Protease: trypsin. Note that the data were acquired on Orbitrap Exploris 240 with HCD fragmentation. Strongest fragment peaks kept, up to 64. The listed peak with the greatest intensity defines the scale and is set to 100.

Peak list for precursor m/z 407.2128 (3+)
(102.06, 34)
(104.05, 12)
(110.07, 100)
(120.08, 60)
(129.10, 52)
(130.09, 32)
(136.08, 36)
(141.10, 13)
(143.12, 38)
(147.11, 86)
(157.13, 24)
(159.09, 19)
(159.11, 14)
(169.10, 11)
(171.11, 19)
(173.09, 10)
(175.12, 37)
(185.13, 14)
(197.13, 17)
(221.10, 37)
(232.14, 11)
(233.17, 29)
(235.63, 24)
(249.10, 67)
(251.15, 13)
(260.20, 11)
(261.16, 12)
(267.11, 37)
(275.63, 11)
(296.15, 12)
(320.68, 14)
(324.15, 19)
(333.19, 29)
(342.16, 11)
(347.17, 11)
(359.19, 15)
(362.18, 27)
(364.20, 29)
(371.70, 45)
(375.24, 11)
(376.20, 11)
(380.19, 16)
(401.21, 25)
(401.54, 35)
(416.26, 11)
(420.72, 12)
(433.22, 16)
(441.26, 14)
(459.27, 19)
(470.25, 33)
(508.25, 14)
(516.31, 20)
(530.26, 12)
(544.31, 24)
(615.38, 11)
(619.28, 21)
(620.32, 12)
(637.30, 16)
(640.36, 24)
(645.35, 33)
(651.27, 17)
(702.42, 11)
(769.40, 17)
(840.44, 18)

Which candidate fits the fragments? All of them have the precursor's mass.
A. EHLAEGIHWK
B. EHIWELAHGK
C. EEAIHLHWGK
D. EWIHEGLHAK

EHLAEGIHWK, candidate A. Count the b and y ions that match: 12 for A, 5 for B, 3 for C and 2 for D.

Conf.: 99%
Peaks accounted for:
102.06 a1
110.07 imm H
129.10 y1-H2O
130.09 y1-NH3
143.12 internal GI-CO
147.11 y1
157.13 internal LA-CO
159.09 imm W
171.11 internal GI
185.13 internal LA
235.63 y3(2+)
249.10 b2-H2O
251.15 internal HL
267.11 b2
296.15 internal HW-CO
320.68 y5(2+)
324.15 internal HW
333.19 y2
362.18 b3-H2O
364.20 y9(3+)
376.20 y6-H2O(2+)
380.19 b3
401.21 precursor-H2O(3+)
401.54 precursor-H2O(3+) iso1
420.72 y7(2+)
433.22 b4-H2O
470.25 y3
619.28 b6-H2O
637.30 b6
640.36 y5
769.40 y6
840.44 y7